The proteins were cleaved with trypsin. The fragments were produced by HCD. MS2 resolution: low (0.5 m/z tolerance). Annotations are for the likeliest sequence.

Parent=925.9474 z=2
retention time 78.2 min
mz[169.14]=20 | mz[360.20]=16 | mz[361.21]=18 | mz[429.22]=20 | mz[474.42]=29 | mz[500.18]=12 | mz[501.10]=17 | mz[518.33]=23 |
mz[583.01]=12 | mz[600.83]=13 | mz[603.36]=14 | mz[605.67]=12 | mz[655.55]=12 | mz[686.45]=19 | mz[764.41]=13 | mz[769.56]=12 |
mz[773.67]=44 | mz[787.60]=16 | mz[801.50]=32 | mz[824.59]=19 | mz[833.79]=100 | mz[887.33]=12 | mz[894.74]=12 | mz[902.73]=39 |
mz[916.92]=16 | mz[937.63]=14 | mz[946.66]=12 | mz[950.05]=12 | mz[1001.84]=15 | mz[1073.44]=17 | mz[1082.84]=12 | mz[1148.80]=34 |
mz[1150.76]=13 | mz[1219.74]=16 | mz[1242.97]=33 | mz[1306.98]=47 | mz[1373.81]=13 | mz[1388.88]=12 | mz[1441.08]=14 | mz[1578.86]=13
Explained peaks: 361.21 (y3), 474.42 (y4), 603.36 (y5), 773.67 (y7), 902.73 (y8), 1001.84 (y9), 1148.80 (y10), 1219.74 (y11), 1306.98 (y12), 833.79 (y15++), 824.59 (y15-H2O++), 169.14 (b2-NH3), 686.45 (b7-NH3), 916.92 (parent-H2O++)
Ranked matches:
* ANPDM[Oxidation]SAM[Oxidation]VEGIELTLK (prob. 99%)
Modifications: oxidation on M5 and oxidation on M8 | Monoisotopic mass: 1849.8802 Da | Intensity explained: 52% | Bond coverage: 10 of 16 | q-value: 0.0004 | Residues whose order the peaks leave open: A1-N2, P3-M5, G11-I12, T15-K17